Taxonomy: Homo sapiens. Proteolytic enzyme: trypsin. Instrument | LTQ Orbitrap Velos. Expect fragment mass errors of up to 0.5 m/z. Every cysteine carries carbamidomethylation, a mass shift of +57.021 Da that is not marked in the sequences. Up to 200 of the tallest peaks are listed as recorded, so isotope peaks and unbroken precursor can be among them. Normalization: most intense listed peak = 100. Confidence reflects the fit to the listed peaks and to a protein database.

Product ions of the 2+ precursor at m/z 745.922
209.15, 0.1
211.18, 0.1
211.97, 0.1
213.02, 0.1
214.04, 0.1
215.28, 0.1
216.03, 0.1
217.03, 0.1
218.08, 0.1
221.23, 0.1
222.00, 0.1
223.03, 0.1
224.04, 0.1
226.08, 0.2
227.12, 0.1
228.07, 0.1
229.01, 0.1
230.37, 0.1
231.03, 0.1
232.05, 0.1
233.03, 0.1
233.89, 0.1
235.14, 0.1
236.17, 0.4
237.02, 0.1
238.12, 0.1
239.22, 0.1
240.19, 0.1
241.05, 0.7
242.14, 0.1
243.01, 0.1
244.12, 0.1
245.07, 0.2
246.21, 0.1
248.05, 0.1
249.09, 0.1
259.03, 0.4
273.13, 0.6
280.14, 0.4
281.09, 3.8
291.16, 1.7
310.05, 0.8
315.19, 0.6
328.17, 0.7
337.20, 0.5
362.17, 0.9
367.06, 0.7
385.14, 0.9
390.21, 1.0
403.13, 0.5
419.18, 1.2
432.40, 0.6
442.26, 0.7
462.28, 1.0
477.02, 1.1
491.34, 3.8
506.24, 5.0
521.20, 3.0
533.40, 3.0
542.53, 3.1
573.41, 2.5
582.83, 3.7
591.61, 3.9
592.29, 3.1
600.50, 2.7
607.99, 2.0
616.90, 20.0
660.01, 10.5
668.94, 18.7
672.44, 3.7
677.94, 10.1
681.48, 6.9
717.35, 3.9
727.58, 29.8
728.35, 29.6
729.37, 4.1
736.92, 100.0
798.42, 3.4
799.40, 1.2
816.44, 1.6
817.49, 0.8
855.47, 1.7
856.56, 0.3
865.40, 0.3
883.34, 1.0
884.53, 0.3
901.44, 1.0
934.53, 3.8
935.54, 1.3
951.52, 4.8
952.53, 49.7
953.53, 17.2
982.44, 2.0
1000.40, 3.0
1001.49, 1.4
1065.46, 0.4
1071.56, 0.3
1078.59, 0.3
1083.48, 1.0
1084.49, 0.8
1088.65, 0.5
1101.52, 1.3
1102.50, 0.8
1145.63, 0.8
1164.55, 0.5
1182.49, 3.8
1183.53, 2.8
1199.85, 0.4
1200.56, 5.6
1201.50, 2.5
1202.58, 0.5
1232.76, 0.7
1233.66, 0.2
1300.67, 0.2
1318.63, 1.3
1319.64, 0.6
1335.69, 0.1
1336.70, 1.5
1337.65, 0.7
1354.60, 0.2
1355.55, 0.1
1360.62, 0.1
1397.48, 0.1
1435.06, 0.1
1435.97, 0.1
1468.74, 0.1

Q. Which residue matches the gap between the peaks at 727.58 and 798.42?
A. Gap: 70.84 | Match: alanine (A) | Residue mass: 71.04

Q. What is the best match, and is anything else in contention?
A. EESGK[Label:13C(6)15N(2)]PGAHVTVK[Label:13C(6)15N(2)]K[Label:13C(6)15N(2)] (prob. 0.99)

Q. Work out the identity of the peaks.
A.
491.34: y4+
521.20: b5-H2O+
607.99: y12-H2O++
616.90: y12++
660.01: b13-H2O++
668.94: b13++
672.44: y13-H2O++
681.48: y13++
727.58: y6+
736.92: p-H2O++
798.42: y7+
799.40: y7+ isotope
934.53: y9-H2O+
952.53: y9+
953.53: y9+ isotope
1000.40: b10+
1001.49: b10+ isotope
1182.49: b12-H2O+
1200.56: b12+
1201.50: b12+ isotope

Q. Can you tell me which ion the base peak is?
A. Peak at m/z 736.92, assigned p-H2O++: the whole peptide after loss of water.

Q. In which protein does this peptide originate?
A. Heterogeneous nuclear ribonucleoproteins A2/B1 (HNRNPA2B1, P22626), residues 100 to 113.

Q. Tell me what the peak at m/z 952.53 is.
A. The identity of the m/z 952.53 peak is y9+: the last 9 residues (PGAHVTVKK), charge 1+.

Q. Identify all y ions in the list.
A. y4, y6, y7, y9, y12 and y13.